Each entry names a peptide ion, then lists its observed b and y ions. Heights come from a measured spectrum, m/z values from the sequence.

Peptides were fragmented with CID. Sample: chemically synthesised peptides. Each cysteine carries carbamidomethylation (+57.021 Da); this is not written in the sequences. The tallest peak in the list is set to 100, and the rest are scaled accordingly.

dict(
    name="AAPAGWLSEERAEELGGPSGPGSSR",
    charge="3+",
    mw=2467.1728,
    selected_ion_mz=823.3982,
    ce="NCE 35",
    mass=[372.685, 401.196, 486.249, 503.257, 560.279, 667.356, 684.831, 744.363, 749.352, 793.382, 801.385, 805.894, 834.405, 858.406, 862.916, 901.419, 954.958, 957.961, 971.490, 983.469, 1051.001, 1079.512, 1100.533, 1104.022, 1163.557],
    y=[21, 7, 7, 21, 29, 14, 14, 71, 50, 7, 57, 93, 21, 100, 93, 50, 36, 43, 14, 29, 29, 50, 7, 14, 50],
    label=["y8++", "y9++", "y11++", "y5+", "y6+", "b7+", "b13++", "y8+", "b14++", "y16++", "y9+", "b15++", "b16++", "y10+", "b17++", "y18++", "b19++", "y19++", "y11+", "b20++", "y20++", "y21++", "y12+", "b23++", "y23++"]
)

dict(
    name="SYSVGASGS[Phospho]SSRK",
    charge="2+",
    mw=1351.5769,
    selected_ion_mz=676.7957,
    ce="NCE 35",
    mass=[251.103, 303.214, 338.135, 390.246, 430.187, 437.203, 458.698, 477.278, 494.225, 508.232, 551.748, 565.262, 603.743, 633.280, 644.276, 652.294, 701.298, 709.315, 788.330, 859.367, 916.388, 963.346, 1015.457, 1050.378, 1102.489, 1206.479],
    y=[10, 10, 6, 2, 5, 2, 24, 4, 26, 19, 24, 8, 31, 16, 100, 9, 15, 1, 28, 9, 30, 1, 6, 5, 3, 9],
    label=["b2+", "y2+", "b3+", "y3+", "y8++", "b4+", "y9++", "y4+", "b5+", "y10++", "y11++", "b6+", "b12++", "y12++", "y5+", "b7+", "y6+", "b8+", "y7+", "y8+", "y9+", "b10+", "y10+", "b11+", "y11+", "b12+"]
)

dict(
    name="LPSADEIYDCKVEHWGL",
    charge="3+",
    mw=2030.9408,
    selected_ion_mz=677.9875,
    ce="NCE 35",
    mass=[211.144, 375.203, 484.240, 512.262, 514.753, 572.266, 613.283, 641.304, 646.795, 653.798, 696.329, 710.340, 726.367, 740.373, 760.851, 774.861, 829.380, 832.375, 868.468, 911.409, 922.420, 950.930, 959.936, 1004.457, 1028.498, 1143.525],
    y=[6, 9, 4, 9, 54, 9, 37, 100, 6, 17, 4, 9, 7, 9, 6, 19, 39, 20, 19, 100, 6, 7, 56, 19, 4, 4],
    label=["b2+", "y3+", "b5+", "y4+", "y8++", "y9++", "b6+", "y5+", "b11++", "y10++", "b12++", "y11++", "b7+", "y6+", "b13++", "y12++", "b14++", "y13++", "y7+", "y15++", "b15++", "b16++", "y16++", "b9+", "y8+", "y9+"]
)

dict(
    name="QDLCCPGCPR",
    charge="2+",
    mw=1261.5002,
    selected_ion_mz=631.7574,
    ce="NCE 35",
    mass=[244.093, 272.172, 293.642, 357.177, 373.657, 432.202, 453.673, 489.224, 510.215, 517.208, 567.728, 586.277, 677.238, 746.307, 774.291, 831.312, 906.338, 991.343, 1019.422, 1088.396, 1134.449],
    y=[4, 25, 2, 11, 2, 7, 11, 8, 6, 16, 6, 100, 10, 43, 1, 7, 18, 10, 9, 1, 2],
    label=["b2+", "y2+", "y5++", "b3+", "y6++", "y3+", "y7++", "y4+", "y8++", "b4+", "y9++", "y5+", "b5+", "y6+", "b6+", "b7+", "y7+", "b8+", "y8+", "b9+", "y9+"]
)

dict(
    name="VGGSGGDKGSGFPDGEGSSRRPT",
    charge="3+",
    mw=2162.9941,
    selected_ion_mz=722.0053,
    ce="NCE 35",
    mass=[352.196, 358.172, 373.219, 380.707, 445.228, 473.739, 530.221, 531.252, 579.779, 616.353, 638.284, 653.313, 658.315, 681.823, 702.805, 703.385, 725.339, 753.850, 760.406, 802.369, 818.348, 859.390, 875.411, 896.398, 903.922, 932.433, 946.470, 974.449, 975.949, 1004.459, 1006.459, 1032.970, 1218.539, 1404.603],
    y=[1, 1, 1, 16, 1, 100, 4, 3, 9, 2, 1, 7, 7, 11, 2, 8, 2, 44, 1, 2, 31, 2, 8, 1, 10, 15, 6, 4, 3, 8, 6, 11, 18, 1],
    label=["y6++", "b5+", "y3+", "y7++", "y8++", "y9++", "b7+", "y10++", "y11++", "y5+", "b15++", "y12++", "b8+", "y13++", "b16++", "y6+", "y14++", "y15++", "y7+", "b10+", "b19++", "b11+", "y17++", "b20++", "y18++", "y19++", "y9+", "b21++", "y20++", "y21++", "b12+", "y22++", "b14+", "b16+"]
)

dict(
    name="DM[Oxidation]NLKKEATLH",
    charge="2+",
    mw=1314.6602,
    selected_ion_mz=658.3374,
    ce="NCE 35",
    mass=[263.070, 269.161, 370.208, 377.113, 441.246, 490.197, 527.306, 570.288, 580.803, 600.824, 698.383, 746.387, 826.478, 875.429, 939.562, 946.466, 1047.514, 1160.598],
    y=[8, 8, 12, 15, 12, 19, 15, 23, 19, 100, 27, 8, 19, 8, 8, 8, 8, 73],
    label=["b2+", "y2+", "y3+", "b3+", "y4+", "b4+", "y9++", "y5+", "b10++", "y10++", "y6+", "b6+", "y7+", "b7+", "y8+", "b8+", "b9+", "b10+"]
)

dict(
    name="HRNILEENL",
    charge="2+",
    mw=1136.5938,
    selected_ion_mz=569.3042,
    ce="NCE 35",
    mass=[246.145, 294.167, 317.693, 375.187, 382.214, 446.735, 504.230, 521.294, 617.314, 634.378, 763.421, 892.464],
    y=[3, 4, 1, 2, 7, 13, 100, 8, 3, 15, 12, 9],
    label=["y2+", "b2+", "b5++", "y3+", "b6++", "b7++", "y4+", "b4+", "y5+", "b5+", "b6+", "b7+"]
)

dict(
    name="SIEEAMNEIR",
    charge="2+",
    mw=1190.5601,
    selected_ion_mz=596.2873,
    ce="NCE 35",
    mass=[175.119, 201.123, 288.203, 330.166, 367.187, 417.246, 431.708, 459.209, 496.229, 530.246, 531.289, 552.771, 661.286, 662.329, 733.366, 775.329, 862.409, 904.372, 991.451, 1017.456],
    y=[13, 25, 29, 22, 8, 23, 5, 28, 79, 40, 76, 5, 28, 90, 62, 10, 63, 20, 100, 39],
    label=["y1+", "b2+", "y2+", "b3+", "y6++", "y3+", "y7++", "b4+", "y8++", "b5+", "y4+", "y9++", "b6+", "y5+", "y6+", "b7+", "y7+", "b8+", "y8+", "b9+"]
)

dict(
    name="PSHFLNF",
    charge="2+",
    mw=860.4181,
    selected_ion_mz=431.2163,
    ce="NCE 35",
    mass=[166.086, 235.113, 280.129, 291.655, 322.151, 339.174, 348.677, 382.690, 393.213, 469.219, 540.282, 582.303, 696.346, 764.373],
    y=[37, 4, 32, 2, 6, 1, 100, 2, 7, 15, 7, 41, 43, 1],
    label=["y1+", "b4++", "y2+", "b5++", "b3+", "y5++", "b6++", "y6++", "y3+", "b4+", "y4+", "b5+", "b6+", "y6+"]
)

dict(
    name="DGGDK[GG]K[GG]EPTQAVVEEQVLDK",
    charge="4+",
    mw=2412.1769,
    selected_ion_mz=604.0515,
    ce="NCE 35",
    mass=[230.077, 262.140, 277.131, 301.679, 345.104, 366.200, 375.224, 386.179, 415.194, 428.865, 430.722, 452.544, 474.292, 479.715, 480.256, 485.567, 518.590, 528.241, 529.790, 561.604, 565.309, 578.765, 587.242, 609.655, 629.338, 642.794, 647.305, 678.313, 679.862, 680.327, 690.367, 718.022, 728.388, 731.393, 747.717, 756.364, 766.724, 777.381, 792.909, 829.380, 841.903, 860.436, 906.424, 913.978, 958.422, 959.504, 970.453, 1019.987, 1058.573],
    y=[2, 21, 2, 3, 3, 5, 30, 5, 10, 5, 8, 18, 25, 17, 43, 47, 40, 21, 17, 27, 8, 21, 37, 5, 7, 5, 29, 99, 4, 71, 9, 43, 100, 36, 17, 28, 7, 70, 19, 6, 36, 34, 10, 3, 4, 34, 43, 16, 1],
    label=["b3+", "y2+", "b6+++", "y5++", "b4+", "y6++", "y3+", "b9+++", "b6++", "b10+++", "y7++", "b11+++", "y4+", "b7++", "y8++", "b12+++", "b13+++", "b8++", "y9++", "b14+++", "y10++", "b9++", "b5+", "y15+++", "y11++", "b10++", "b16+++", "b11++", "y12++", "b17+++", "y16+++", "b18+++", "y13++", "y6+", "y18+++", "b19+++", "y19+++", "b13++", "y14++", "b6+", "b14++", "y7+", "b15++", "y15++", "b7+", "y8+", "b16++", "b17++", "y9+"]
)

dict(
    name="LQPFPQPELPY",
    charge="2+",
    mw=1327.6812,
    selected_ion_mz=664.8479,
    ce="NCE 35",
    mass=[279.134, 392.218, 486.271, 521.261, 583.324, 618.313, 711.382, 746.372, 808.435, 843.425, 937.478, 1050.562, 1087.546, 1147.615],
    y=[49, 13, 25, 4, 8, 100, 80, 4, 3, 47, 13, 73, 1, 3],
    label=["y2+", "y3+", "b4+", "y4+", "b5+", "y5+", "b6+", "y6+", "b7+", "y7+", "b8+", "b9+", "y9+", "b10+"]
)